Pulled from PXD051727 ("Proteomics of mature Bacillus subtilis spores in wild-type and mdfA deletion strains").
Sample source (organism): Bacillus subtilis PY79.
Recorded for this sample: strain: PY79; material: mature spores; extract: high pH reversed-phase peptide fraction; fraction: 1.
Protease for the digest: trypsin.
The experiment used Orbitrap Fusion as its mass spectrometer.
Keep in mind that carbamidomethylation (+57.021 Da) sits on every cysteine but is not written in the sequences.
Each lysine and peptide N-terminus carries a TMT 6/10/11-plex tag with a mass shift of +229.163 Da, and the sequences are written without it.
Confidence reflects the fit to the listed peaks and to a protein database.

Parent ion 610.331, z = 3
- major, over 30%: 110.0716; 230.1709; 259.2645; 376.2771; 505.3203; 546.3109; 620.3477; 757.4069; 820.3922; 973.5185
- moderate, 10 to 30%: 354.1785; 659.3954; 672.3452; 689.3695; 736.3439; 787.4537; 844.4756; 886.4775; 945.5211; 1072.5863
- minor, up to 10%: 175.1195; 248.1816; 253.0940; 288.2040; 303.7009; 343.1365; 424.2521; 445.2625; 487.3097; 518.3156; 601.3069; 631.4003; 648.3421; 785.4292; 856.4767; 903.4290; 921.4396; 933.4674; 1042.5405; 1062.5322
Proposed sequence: TNTLQGEVHDEK
Probability: 99%
Modifications: only the fixed ones; Formula: C72[13C]8H131N19[15N]2O27; Calculated monoisotopic mass: 1827.9732 Da; Explained intensity: 61%; Bonds covered: 10 of 11; Protein: N-acetylmuramyl-L-alanine amidase (amiE, O05213)
Peak labels:
376.2771	y1
505.3203	y2
620.3477	y3
757.4069	y4
856.4767	y5
1042.5405	y7
445.2625	b2
546.3109	b3
659.3954	b4
787.4537	b5
844.4756	b6
973.5185	b7
1072.5863	b8
487.3097	y2-18
518.3156	a3
631.4003	a4
945.5211	a7
253.0940	internal HD
110.0716	immonium H
230.1709	cleaved tag